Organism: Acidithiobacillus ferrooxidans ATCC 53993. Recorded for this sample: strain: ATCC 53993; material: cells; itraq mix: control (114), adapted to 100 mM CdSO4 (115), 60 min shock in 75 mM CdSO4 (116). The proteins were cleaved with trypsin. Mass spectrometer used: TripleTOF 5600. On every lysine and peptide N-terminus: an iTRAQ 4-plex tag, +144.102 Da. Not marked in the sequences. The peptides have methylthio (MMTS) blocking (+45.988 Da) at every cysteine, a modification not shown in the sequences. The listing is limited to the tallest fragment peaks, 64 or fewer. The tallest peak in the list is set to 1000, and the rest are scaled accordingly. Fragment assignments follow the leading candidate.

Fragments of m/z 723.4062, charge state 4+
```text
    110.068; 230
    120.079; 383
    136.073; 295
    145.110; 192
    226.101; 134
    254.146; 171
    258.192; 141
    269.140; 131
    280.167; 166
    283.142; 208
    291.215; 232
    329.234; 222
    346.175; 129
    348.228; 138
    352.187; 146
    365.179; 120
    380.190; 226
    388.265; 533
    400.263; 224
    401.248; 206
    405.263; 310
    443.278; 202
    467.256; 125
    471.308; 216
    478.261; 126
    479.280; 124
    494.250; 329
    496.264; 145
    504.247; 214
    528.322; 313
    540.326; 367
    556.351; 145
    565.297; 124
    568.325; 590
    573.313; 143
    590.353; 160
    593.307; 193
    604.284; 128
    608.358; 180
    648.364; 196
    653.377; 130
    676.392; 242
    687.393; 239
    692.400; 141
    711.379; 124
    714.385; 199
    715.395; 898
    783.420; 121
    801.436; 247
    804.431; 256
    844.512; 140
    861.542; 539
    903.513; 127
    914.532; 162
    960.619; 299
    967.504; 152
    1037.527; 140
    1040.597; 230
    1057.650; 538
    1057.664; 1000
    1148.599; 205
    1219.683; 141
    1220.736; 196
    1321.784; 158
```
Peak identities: 291.215 = y1 +K; 388.265 = y2 +P; 861.542 = y6; 960.619 = y7 +V; 1057.664 = y8 +P; 1220.736 = y9 +Y; 1321.784 = y10 +T; 258.192 = b1 +L; 405.263 = b2 +F; 568.325 = b3 +Y; 715.395 = b4 +F; 844.512 = y6-17; 540.326 = a3; 283.142 = internal PGQ; 380.190 = internal PPGQ; 593.307 = internal PPGQNV; 120.079 = imm(F); 136.073 = imm(Y); 145.110 = cleaved tag
Putative peptide: LFYFPPGQNVVYTYPVGIFRPK 0.99
Mods: only the fixed ones
Molecular formula: C138[13C]6H208N30[15N]2O31
Theoretical neutral mass: 2889.5825 Da
Share of listed intensity explained: 45%
Observed mass: 2889.596 Da